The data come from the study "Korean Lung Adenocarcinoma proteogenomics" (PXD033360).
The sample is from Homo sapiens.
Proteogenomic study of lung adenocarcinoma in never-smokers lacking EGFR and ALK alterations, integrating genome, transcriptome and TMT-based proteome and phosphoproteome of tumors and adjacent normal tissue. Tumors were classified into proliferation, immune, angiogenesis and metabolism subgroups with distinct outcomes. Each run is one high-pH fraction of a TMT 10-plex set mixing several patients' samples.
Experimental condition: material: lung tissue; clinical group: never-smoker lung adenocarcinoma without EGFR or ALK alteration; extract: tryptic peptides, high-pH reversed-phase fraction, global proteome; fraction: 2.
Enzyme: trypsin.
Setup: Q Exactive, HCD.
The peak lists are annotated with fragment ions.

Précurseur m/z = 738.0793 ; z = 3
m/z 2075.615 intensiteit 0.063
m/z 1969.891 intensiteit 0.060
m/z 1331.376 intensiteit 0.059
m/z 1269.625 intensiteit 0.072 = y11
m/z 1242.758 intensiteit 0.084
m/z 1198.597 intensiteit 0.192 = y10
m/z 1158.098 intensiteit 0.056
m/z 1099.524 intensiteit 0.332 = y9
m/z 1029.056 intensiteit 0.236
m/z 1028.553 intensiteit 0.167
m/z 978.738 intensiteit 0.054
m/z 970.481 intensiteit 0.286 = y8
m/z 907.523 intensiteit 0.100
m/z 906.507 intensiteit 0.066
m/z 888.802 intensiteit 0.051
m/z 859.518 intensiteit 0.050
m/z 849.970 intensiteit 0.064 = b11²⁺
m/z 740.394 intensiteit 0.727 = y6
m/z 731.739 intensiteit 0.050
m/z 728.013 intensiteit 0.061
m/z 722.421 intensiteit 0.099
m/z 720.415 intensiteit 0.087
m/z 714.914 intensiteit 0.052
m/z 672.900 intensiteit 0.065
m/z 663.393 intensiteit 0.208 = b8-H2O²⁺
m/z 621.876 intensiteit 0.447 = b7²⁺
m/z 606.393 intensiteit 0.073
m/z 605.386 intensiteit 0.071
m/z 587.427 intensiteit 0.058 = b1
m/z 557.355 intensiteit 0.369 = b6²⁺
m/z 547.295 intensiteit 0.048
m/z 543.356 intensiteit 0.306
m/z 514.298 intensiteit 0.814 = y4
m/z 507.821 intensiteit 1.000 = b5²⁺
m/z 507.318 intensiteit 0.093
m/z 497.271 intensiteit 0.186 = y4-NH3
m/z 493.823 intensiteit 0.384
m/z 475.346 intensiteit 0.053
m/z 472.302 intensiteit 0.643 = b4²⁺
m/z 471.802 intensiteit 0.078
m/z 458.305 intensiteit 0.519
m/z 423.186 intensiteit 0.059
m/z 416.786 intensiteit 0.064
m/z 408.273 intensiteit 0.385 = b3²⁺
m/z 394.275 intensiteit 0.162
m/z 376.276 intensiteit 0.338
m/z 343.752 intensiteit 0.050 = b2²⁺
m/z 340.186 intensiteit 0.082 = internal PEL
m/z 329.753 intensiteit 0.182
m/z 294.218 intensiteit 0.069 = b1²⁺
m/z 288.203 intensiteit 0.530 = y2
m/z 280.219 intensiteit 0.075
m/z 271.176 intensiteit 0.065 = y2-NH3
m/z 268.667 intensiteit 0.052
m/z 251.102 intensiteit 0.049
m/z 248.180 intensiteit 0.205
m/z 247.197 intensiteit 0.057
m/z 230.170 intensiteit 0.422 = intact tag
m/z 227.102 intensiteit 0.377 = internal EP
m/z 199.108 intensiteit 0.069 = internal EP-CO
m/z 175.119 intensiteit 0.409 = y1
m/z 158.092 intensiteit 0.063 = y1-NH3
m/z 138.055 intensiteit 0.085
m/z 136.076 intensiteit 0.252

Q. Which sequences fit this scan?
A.
1. (+229.16)-K(+229.16)VEQAVETEPEPELR	99%

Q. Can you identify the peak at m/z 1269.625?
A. The ion at m/z 1269.625 is y11, corresponding to the last 11 residues (AVETEPEPELR), charge 1+.

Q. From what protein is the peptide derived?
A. Apolipoprotein E (APOE, P02649), residues 19 to 33.